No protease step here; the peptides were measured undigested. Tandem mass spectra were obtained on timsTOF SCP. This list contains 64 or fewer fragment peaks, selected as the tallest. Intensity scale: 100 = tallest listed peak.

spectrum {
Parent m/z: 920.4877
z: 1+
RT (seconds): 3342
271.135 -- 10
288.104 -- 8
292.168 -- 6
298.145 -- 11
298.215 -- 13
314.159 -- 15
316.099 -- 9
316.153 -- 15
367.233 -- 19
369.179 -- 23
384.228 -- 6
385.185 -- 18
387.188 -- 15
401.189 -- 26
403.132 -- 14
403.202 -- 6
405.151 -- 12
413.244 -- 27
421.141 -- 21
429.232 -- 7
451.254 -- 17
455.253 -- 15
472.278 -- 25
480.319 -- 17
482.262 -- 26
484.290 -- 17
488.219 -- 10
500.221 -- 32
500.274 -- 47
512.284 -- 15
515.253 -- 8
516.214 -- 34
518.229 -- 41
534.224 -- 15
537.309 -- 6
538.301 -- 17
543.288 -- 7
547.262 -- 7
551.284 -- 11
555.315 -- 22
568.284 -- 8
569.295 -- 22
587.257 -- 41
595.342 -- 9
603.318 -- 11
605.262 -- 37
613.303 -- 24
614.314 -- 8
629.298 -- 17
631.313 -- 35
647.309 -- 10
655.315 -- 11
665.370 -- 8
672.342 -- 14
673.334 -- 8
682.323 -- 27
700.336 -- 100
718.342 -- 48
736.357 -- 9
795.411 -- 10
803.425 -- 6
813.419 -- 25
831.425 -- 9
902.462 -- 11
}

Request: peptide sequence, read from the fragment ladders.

Charge 1+ and m/z 920.4877 put the neutral mass of the precursor at 919.480 Da.

Here is the b series, read from the N-terminus and starting from a proton (1.007):
b ion 298.215: +297.208 = an unresolved gap
b ion 413.244: +115.029 = D
b ion 500.274: +87.030 = S
b ion 631.313: +131.039 = M
b ion 718.342: +87.029 = S
b ion 831.425: +113.083 = L/I
Difference between MH+ less water and the last b ion: 71.05 = A

Reading, N- to C-terminus: (297.208 Da)DSMSLA (unresolved stretches are given as masses). L stands for leucine or isoleucine, which have the same mass.

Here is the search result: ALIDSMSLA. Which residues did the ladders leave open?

Gap 297.208 -> ALI (297.205)
Its calculated mass is 919.468 Da, and the precursor gives 919.480.

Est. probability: 99%
Annotated peaks: 298.145 [int IDS-18], 298.215 [b3], 316.153 [int IDS], 403.202 [y4-18], 413.244 [b4], 421.141 [int DSMS], 429.232 [int LIDS], 472.278 [a5], 482.262 [b5-18], 500.274 [b5], 603.318 [a6], 605.262 [y6-18], 613.303 [b6-18], 614.314 [b6-18 M+1], 631.313 [b6], 700.336 [b7-18], 718.342 [b7], 736.357 [y7], 803.425 [a8], 813.419 [b8-18], 831.425 [b8], 902.462 [precursor-18]